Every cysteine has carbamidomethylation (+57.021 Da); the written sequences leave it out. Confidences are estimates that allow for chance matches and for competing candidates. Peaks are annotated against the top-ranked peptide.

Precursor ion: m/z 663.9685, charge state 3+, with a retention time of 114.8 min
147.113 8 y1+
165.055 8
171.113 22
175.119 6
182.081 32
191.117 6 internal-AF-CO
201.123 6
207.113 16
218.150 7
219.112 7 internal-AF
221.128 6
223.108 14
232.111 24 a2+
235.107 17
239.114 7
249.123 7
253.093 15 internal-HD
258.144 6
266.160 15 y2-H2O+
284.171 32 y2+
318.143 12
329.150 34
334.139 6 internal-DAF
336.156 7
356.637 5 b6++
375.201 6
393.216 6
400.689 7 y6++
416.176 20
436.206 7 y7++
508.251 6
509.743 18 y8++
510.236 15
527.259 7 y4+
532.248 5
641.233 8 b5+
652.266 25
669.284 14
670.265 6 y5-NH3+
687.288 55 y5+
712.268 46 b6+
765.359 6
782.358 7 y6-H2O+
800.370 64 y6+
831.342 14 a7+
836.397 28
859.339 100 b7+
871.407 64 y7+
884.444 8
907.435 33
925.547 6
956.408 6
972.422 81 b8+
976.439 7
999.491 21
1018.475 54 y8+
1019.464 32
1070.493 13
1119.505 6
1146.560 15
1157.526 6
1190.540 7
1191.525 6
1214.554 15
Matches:
#1 CVEHDAFIFALCQDHK 99%
Chemical formula: C87H128N24O26S2
Error: -1.8 ppm
Matched intensity: 56%
Bond coverage: 10 of 15
Protein: Nuclear pore complex protein Nup160 (NUP160, Q12769)
Residues: 292-307
Residues whose order the peaks leave open: C1-D5, Q13-D14

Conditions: Species sampled: Homo sapiens. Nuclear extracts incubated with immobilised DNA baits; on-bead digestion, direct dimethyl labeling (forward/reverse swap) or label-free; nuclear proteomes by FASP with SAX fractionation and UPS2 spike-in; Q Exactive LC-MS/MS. Recorded for this sample: material: peripheral blood mononuclear cell nuclear extract; treatment: none (nuclear proteome); extract: nuclear extract, FASP digest; method: label-free, SAX fractionation; fraction: SAX pH 4. The fragments were produced by HCD.